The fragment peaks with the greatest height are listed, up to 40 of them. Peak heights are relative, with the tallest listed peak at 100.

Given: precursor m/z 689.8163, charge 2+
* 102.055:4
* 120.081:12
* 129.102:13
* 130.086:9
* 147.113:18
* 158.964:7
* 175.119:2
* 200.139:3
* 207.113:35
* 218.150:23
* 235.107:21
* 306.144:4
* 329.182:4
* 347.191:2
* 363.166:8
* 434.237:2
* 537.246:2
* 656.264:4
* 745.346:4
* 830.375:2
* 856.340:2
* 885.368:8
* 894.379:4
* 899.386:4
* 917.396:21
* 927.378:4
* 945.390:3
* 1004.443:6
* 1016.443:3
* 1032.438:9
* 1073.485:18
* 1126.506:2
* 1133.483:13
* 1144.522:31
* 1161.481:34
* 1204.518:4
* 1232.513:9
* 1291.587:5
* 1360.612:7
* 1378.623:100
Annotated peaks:
precursor 1378.623
a2 207.113
b12 1161.481
y12 1144.522
y2 218.150
y9 917.396
b2 235.107
y11 1073.485
y1 147.113
y1-H2O 129.102
a12 1133.483
F immonium 120.081
b13 1232.513
b11 1032.438
y1-NH3 130.086
b10 885.368
b4 363.166
a11 1004.443
y13 1291.587
b3 306.144
y3-H2O 329.182
a13 1204.518
b7 656.264
y9-H2O 899.386
E immonium 102.055
y2-H2O 200.139
y11²⁺ 537.246
y3 347.191
y12-H2O 1126.506
Hits: {"SFAGVGDASAFEAK plus a sodium ion in place of a proton (+21.982 Da), site not determined": "90%"}
Precursor neutral mass: 1377.618 Da

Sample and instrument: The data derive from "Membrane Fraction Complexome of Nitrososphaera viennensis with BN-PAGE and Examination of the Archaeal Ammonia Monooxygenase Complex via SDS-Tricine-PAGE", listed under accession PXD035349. Species: Nitrososphaera viennensis EN76. The proteins had been digested by trypsin. Run on Q Exactive HF. Note that fragments of known charge are reported as if singly charged.